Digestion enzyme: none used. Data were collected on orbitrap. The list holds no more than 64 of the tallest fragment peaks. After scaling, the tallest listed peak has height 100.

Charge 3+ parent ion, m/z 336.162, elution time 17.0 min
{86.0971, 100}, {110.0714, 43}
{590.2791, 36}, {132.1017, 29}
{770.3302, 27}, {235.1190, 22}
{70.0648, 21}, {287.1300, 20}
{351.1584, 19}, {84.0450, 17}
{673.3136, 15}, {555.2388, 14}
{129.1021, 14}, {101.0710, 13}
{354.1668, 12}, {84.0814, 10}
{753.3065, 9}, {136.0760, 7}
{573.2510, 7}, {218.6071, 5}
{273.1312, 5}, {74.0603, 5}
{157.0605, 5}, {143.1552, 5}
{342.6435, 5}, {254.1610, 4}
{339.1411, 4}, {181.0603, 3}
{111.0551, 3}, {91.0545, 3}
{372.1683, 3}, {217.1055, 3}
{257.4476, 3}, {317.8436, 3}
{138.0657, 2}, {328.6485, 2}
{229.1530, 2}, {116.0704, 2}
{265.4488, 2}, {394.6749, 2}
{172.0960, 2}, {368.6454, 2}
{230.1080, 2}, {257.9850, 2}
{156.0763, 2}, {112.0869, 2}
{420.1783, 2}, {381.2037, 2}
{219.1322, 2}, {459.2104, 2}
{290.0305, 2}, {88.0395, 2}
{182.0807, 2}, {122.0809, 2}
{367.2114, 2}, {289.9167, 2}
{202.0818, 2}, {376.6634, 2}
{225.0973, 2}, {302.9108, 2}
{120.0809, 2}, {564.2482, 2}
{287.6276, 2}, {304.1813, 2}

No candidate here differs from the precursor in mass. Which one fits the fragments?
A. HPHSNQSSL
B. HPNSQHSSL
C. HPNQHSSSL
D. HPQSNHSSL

A - HPHSNQSSL. b and y ions matched: 9 for A, 6 for B, 5 for C and 6 for D.

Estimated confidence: 0.99
Peaks accounted for:
- 86.0971: immonium L/I
- 110.0714: immonium H
- 132.1017: y_1
- 770.3302: b_7-H2O
- 235.1190: b_2
- 70.0648: immonium P
- 287.1300: b_5^2
- 351.1584: b_6^2
- 84.0450: immonium Q-NH3
- 555.2388: b_5-H2O
- 101.0710: immonium Q
- 354.1668: b_3-H2O
- 573.2510: b_5
- 342.6435: b_6-NH3^2
- 339.1411: int HSN
- 217.1055: b_2-H2O
- 394.6749: b_7^2
- 230.1080: b_4^2
- 219.1322: y_2
- 459.2104: b_4
- 202.0818: int SN
- 225.0973: int HS
- 564.2482: int PHSNQ